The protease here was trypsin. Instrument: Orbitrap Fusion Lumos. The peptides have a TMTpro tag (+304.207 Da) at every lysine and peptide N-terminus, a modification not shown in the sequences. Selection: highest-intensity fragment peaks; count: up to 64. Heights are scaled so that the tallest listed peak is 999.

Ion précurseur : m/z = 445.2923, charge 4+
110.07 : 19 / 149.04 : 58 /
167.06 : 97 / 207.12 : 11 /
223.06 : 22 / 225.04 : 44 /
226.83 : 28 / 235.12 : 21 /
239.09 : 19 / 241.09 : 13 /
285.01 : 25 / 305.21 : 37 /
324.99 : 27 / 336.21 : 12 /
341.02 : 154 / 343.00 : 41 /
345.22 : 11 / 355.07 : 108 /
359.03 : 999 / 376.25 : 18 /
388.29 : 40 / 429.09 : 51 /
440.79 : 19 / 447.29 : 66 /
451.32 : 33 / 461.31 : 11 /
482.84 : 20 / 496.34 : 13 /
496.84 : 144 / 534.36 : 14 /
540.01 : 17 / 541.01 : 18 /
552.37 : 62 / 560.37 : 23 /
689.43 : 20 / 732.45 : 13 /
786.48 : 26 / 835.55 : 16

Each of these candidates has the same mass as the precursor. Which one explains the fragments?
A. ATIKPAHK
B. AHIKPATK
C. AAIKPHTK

It's C: AAIKPHTK.

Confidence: 99%
Assigned peaks: 110.07 imm H, 305.21 cleaved tag, 336.21 y3-H2O++, 345.22 y3++, 376.25 b1+, 440.79 p-H2O++++, 447.29 b2+, 451.32 y1+, 496.84 b4++, 534.36 y2-H2O+, 552.37 y2+, 560.37 b3+, 689.43 y3+, 786.48 y4+